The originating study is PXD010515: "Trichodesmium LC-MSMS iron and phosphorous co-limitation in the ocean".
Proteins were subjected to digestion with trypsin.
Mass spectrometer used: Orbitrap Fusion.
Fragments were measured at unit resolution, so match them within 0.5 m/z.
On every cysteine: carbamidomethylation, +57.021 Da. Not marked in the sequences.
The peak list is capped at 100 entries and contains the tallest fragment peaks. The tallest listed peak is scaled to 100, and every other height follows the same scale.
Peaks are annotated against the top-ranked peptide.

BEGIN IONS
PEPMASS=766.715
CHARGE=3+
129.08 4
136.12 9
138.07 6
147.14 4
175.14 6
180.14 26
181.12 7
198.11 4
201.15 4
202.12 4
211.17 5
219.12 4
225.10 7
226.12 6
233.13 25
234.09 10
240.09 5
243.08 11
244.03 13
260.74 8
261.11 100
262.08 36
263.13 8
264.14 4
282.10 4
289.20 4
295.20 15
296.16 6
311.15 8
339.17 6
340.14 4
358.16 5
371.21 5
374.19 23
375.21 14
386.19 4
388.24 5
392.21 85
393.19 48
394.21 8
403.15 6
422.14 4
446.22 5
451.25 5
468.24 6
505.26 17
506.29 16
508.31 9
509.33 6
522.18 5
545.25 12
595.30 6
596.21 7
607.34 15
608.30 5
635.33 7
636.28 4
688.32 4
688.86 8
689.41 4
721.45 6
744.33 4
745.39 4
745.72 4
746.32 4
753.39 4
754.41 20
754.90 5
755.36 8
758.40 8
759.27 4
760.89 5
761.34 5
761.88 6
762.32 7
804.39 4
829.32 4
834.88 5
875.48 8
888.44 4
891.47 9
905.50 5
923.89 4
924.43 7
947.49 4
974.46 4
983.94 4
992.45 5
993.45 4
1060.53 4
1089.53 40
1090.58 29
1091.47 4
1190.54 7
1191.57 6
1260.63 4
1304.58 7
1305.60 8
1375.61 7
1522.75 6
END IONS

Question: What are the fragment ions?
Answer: 175.14 is y1 +R, 451.25 is y3 +YL, 508.31 is y4 +G, 607.34 is y5 +V, 754.41 is y6 +F, 891.47 is y7 +H, 992.45 is y8 +T, 1089.53 is y9 +P, 545.25 is y9++, 1190.54 is y10 +T, 1304.58 is y11 +N, 1375.61 is y12 +A, 688.32 is y12++, 1522.75 is y13 +F, 761.88 is y13++, 243.08 is b2 +QN, 924.43 is b16++, 974.46 is y8-H2O, 225.10 is b2-H2O, 339.17 is b3-NH3, 468.24 is b4-NH3, 595.30 is b5-H2O, 758.40 is b6-H2O, 905.50 is b7-H2O, 136.12 is imm Y, 608.30 is y5 iso1, 1090.58 is y9 iso1

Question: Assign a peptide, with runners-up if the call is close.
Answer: QNLEQYFANTPTHFVGYLR
Conf.: very high, 99%

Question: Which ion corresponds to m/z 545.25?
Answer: The peak at m/z 545.25 is y9++: the last 9 residues (PTHFVGYLR), charge 2+.

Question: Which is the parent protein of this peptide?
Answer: Glycosyl transferase, group 1 (Tery_0399, Q119F9), residues 239 to 257.

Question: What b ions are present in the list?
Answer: b2 and b16.

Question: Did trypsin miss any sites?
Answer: None.